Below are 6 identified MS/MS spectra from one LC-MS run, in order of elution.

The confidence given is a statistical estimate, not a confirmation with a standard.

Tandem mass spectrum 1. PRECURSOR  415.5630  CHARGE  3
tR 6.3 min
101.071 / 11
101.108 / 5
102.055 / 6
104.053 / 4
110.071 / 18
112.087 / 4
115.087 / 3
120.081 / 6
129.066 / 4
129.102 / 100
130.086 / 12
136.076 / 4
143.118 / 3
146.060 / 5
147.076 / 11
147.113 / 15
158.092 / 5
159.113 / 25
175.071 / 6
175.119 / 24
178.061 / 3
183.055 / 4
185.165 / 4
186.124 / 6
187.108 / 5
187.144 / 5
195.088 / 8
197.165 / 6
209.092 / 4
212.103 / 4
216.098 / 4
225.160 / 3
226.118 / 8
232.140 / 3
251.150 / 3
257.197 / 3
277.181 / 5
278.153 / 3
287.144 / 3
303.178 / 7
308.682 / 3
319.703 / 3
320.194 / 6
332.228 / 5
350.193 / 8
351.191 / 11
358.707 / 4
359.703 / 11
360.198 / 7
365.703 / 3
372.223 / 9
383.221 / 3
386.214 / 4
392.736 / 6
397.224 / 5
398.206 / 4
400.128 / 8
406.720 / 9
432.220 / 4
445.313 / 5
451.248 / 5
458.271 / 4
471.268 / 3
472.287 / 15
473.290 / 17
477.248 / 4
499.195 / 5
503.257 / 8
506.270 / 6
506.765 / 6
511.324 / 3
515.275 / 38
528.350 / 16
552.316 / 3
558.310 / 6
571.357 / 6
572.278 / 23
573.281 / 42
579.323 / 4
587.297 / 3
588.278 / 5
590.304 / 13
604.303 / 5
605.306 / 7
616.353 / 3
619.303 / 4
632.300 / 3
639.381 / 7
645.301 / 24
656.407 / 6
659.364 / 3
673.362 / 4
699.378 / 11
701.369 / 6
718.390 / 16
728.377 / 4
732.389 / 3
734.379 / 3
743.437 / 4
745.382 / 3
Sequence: SKQRLEAEAGR [90%]
Formula: C50H89N19O18
Error: +3.1 ppm
Protein match: Plectin (PLEC, Q15149)
Interpreted peaks: 101.071 [imm(Q)], 101.108 [imm(K)], 102.055 [imm(E)], 112.087 [imm(R-NH3)], 158.092 [y1-NH3], 175.119 [y1], 232.140 [y2], 303.178 [y3], 432.220 [y4], 451.248 [y8²⁺], 503.257 [y5], 506.270 [y9-H2O²⁺], 506.765 [y9-NH3²⁺], 515.275 [y9²⁺], 579.323 [y10²⁺], 632.300 [y6], 745.382 [y7]

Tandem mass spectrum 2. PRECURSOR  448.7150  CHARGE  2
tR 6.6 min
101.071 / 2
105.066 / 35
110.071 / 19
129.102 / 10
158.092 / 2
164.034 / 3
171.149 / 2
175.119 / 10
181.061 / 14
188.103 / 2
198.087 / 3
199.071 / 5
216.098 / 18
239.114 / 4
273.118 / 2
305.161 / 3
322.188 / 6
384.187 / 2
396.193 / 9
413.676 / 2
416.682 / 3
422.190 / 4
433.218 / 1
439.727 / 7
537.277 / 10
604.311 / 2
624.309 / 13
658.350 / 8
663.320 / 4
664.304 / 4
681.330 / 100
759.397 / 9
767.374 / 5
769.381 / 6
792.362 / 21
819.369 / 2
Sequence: SQGSSQFR [99%]
Formula: C36H57N13O14
Error: +0.7 ppm
Protein match: Serine/threonine-protein phosphatase 2A 56 kDa regulatory subunit alpha isoform (PPP2R5A, Q15172)
Interpreted peaks: 101.071 [imm(Q)], 158.092 [y1-NH3], 175.119 [y1], 188.103 [a2], 198.087 [b2-H2O], 199.071 [b2-NH3], 216.098 [b2], 273.118 [b3], 305.161 [y2-NH3], 322.188 [y2], 396.193 [y7-H2O²⁺], 433.218 [y3-NH3], 537.277 [y4], 624.309 [y5], 663.320 [y6-H2O], 664.304 [y6-NH3], 681.330 [y6], 792.362 [y7-NH3]

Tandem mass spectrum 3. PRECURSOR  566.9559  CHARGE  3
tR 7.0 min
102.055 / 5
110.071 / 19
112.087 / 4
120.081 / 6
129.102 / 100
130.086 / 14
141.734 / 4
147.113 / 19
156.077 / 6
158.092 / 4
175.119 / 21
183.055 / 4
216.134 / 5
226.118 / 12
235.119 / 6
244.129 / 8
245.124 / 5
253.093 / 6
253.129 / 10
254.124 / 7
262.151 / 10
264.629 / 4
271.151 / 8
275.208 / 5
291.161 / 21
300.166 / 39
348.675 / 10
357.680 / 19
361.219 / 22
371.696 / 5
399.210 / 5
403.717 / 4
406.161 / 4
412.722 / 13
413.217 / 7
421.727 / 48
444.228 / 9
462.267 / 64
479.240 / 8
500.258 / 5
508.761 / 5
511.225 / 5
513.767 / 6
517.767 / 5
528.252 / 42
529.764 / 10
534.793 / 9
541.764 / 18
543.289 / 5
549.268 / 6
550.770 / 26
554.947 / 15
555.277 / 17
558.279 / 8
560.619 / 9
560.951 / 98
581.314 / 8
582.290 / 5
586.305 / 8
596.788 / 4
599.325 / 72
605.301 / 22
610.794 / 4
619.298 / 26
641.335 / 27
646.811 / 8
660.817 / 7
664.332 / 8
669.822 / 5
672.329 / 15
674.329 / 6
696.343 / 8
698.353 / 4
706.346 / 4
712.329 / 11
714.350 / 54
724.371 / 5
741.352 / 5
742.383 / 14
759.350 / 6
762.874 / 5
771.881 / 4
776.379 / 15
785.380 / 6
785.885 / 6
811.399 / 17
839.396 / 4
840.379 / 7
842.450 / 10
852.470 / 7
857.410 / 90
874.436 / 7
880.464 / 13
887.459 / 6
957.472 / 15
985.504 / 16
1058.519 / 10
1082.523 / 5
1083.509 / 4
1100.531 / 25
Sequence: NRQEITDKDHTVSR [99%]
Formula: C68H115N25O26
Error: +0.8 ppm
Protein match: Rho-associated protein kinase 1 (ROCK1, Q13464)
Interpreted peaks: 102.055 [imm(E)], 110.071 [imm(H)], 112.087 [imm(R-NH3)], 158.092 [y1-NH3], 175.119 [y1], 216.134 [DK-CO internal], 244.129 [DK internal], 245.124 [y2-NH3], 253.093 [DH internal], 254.124 [b2-NH3], 262.151 [y2], 264.629 [b4²⁺], 271.151 [b2], 291.161 [y5-H2O²⁺], 300.166 [y5²⁺], 348.675 [y6-H2O²⁺], 357.680 [y6²⁺], 361.219 [y3], 371.696 [b6²⁺], 399.210 [b3], 412.722 [y7-H2O²⁺], 413.217 [y7-NH3²⁺], 421.727 [y7²⁺], 462.267 [y4], 479.240 [y8²⁺], 500.258 [a4], 511.225 [b4-NH3], 528.252 [b4], 529.764 [y9²⁺], 541.764 [b9-H2O²⁺], 550.770 [b9²⁺], 560.951 [prec-H2O³⁺], 581.314 [y5-H2O], 586.305 [y10²⁺], 599.325 [y5], 619.298 [b10²⁺], 641.335 [b5], 660.817 [b11-H2O²⁺], 669.822 [b11²⁺], 696.343 [y6-H2O], 706.346 [y12-NH3²⁺], 714.350 [y6], 724.371 [b6-H2O], 742.383 [b6], 762.874 [b13²⁺], 839.396 [b7-H2O], 840.379 [b7-NH3], 842.450 [y7], 857.410 [b7], 957.472 [y8], 985.504 [b8], 1058.519 [y9], 1082.523 [b9-H2O], 1083.509 [b9-NH3], 1100.531 [b9]

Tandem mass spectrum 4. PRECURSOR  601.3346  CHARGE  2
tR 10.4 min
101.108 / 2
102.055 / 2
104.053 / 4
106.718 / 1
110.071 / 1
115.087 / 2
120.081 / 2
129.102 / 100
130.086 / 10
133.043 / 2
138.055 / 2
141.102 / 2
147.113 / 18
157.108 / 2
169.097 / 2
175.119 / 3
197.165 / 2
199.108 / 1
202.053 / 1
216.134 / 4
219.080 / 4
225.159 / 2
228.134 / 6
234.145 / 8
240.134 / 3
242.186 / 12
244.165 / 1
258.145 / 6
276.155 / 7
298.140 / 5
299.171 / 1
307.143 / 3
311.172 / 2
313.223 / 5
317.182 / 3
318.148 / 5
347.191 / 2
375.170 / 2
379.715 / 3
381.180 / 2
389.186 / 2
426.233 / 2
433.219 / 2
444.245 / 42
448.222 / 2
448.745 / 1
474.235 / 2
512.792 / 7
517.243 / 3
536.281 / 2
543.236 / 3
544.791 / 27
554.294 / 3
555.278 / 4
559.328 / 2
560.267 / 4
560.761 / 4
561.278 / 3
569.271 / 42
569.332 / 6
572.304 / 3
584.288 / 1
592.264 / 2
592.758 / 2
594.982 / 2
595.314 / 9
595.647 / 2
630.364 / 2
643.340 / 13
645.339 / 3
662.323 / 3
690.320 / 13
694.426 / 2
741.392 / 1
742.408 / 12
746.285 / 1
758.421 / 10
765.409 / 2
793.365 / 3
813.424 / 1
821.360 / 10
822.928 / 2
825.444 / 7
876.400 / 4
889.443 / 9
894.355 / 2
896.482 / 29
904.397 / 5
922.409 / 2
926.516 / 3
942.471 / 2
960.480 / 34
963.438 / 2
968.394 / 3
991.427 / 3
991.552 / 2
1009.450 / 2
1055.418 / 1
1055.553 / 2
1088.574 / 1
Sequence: IKAM[Oxidation]VAQPAEK [99%]
Formula: C52H92N14O16S
Error: +0.8 ppm
Protein match: Protein Niban 1 (NIBAN1, Q9BZQ8)
Interpreted peaks: 101.108 [imm(K)], 102.055 [imm(E)], 104.053 [imm(M)], 129.102 [y1-H2O], 130.086 [y1-NH3], 147.113 [y1], 225.159 [b2-NH3], 242.186 [b2], 258.145 [y2-H2O], 276.155 [y2], 298.140 [PAE internal], 299.171 [VAQ internal], 313.223 [b3], 318.148 [AM[Oxidation]V internal], 347.191 [y3], 379.715 [b7²⁺], 389.186 [AM[Oxidation]VA internal], 426.233 [y4-H2O], 444.245 [y4], 512.792 [y10-CH4SO²⁺], 536.281 [y10-NH3²⁺], 544.791 [y10²⁺], 554.294 [y5-H2O], 555.278 [y5-NH3], 559.328 [b5], 569.332 [prec-CH4SO²⁺], 572.304 [y5], 630.364 [b6], 643.340 [y6], 694.426 [b7-CH4SO], 741.392 [b7-NH3], 742.408 [y7], 758.421 [b7], 825.444 [y8-CH4SO], 889.443 [y8], 896.482 [y9-CH4SO], 926.516 [b9], 942.471 [y9-H2O], 960.480 [y9], 991.552 [b10-CH4SO], 1055.553 [b10], 1088.574 [y10]

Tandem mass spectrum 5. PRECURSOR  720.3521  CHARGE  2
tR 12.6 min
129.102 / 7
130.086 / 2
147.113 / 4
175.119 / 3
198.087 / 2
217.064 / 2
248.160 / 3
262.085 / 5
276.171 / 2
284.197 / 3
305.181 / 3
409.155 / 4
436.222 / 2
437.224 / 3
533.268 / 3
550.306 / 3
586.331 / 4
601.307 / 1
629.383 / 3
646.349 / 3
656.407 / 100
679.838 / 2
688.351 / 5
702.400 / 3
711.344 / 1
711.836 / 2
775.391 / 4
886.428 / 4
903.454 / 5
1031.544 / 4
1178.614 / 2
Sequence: M[Oxidation]NFKQELNGNTK [99%]
Formula: C60H98N18O21S
Error: +1.5 ppm
Protein match: Apolipoprotein B-100 (APOB, P04114)
Interpreted peaks: 129.102 [y1-H2O], 130.086 [y1-NH3], 147.113 [y1], 198.087 [b2-CH4SO], 248.160 [y2], 262.085 [b2], 409.155 [b3], 533.268 [y5], 601.307 [b5-CH4SO], 646.349 [y6], 688.351 [prec-CH4SO²⁺], 711.344 [prec-H2O²⁺], 711.836 [prec-NH3²⁺], 775.391 [y7], 886.428 [y8-NH3], 903.454 [y8], 1031.544 [y9], 1178.614 [y10]

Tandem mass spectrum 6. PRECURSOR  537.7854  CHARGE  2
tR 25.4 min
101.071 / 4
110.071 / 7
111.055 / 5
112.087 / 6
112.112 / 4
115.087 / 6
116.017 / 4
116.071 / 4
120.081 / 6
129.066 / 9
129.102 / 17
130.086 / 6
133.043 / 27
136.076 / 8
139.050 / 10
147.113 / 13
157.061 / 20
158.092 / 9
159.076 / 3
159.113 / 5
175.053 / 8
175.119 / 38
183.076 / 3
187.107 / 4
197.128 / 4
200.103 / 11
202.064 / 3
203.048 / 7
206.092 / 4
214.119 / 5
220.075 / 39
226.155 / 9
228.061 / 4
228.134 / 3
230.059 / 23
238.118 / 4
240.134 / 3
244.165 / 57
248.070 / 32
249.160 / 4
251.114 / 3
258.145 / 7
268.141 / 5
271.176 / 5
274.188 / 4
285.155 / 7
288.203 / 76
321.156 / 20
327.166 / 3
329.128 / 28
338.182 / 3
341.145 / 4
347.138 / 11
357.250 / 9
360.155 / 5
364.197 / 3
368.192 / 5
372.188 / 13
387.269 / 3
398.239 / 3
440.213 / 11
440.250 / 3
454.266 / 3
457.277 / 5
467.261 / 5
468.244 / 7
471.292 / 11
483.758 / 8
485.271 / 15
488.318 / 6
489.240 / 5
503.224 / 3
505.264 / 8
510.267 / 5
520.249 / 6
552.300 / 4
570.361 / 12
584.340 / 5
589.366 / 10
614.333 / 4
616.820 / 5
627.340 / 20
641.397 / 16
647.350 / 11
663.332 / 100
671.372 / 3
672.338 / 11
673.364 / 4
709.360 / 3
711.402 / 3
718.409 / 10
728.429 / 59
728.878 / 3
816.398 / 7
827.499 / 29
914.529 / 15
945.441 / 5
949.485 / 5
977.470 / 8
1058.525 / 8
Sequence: C[Carbamidomethyl]SVSAVNLPK [99%]
Formula: C45H79N13O15S
Error: +2.2 ppm
Protein match: MAP7 domain-containing protein 1 (MAP7D1, Q3KQU3)
Interpreted peaks: 129.102 [y1-H2O], 130.086 [y1-NH3], 133.043 [a1], 147.113 [y1], 220.075 [a2], 226.155 [y2-H2O], 230.059 [b2-H2O], 240.134 [VSA-H2O internal], 244.165 [y2], 248.070 [b2], 258.145 [VSA internal], 285.155 [AVN internal], 329.128 [b3-H2O], 347.138 [b3], 357.250 [y3], 372.188 [SAVN internal], 398.239 [AVNL internal], 454.266 [y4-NH3], 471.292 [y4], 570.361 [y5], 641.397 [y6], 711.402 [y7-NH3], 728.429 [y7], 827.499 [y8], 914.529 [y9]

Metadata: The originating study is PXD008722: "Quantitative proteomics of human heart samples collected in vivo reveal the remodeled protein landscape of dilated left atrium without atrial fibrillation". The analysed material came from Homo sapiens. Sample details: material: right atrium biopsy; clinical group: mitral valve regurgitation; fraction: 9. Digestion enzyme: trypsin. Acquisition details: instrument Q Exactive, fragmentation HCD.